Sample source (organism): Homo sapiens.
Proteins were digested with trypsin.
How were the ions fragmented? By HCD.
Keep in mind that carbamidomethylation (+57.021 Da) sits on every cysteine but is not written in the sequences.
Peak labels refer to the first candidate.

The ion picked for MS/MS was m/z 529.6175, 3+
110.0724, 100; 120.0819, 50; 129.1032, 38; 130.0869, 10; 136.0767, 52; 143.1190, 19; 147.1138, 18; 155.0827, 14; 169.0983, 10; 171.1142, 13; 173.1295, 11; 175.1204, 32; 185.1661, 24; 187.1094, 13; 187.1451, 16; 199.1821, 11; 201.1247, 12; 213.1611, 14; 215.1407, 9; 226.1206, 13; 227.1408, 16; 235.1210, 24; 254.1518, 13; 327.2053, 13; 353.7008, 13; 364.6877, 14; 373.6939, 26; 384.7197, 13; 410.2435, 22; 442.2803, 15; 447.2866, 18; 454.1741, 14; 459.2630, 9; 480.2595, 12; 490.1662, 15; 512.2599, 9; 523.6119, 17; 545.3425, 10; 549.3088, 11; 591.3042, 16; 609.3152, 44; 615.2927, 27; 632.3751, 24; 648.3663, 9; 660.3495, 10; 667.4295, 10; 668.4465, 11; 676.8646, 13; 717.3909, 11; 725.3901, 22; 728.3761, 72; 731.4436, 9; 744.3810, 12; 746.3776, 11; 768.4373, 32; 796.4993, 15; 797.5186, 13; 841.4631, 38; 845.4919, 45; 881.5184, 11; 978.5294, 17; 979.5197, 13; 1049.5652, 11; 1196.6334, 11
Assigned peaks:
* 110.0724 = imm. H
* 728.3761 = y5
* 136.0767 = imm. Y
* 120.0819 = imm. F
* 609.3152 = b6
* 841.4631 = y6
* 175.1204 = y1
* 615.2927 = y4
* 373.6939 = b7^2+
* 235.1210 = b2
* 725.3901 = y12^2+
* 523.6119 = parent-H2O^3+
* 978.5294 = y7
* 591.3042 = b6-H2O
* 155.0827 = int. PG
* 364.6877 = y5^2+
* 676.8646 = y11^2+
* 254.1518 = int. PGV
* 1049.5652 = y8
* 746.3776 = b7
* 1196.6334 = y9
Shortlist:
* HPGVFAHILNYYR 99%
Modified residues: none | Monoisotopic mass: 1585.8154 Da | Explained intensity: 49% | Bonds covered: 9 of 12 | Protein match: Voltage-gated potassium channel KCNC1 (KCNC1, P48547) | Location: 60-72 | Precursor neutral mass: 1585.831 Da | Order taken from the database: G3-V4, N10-Y12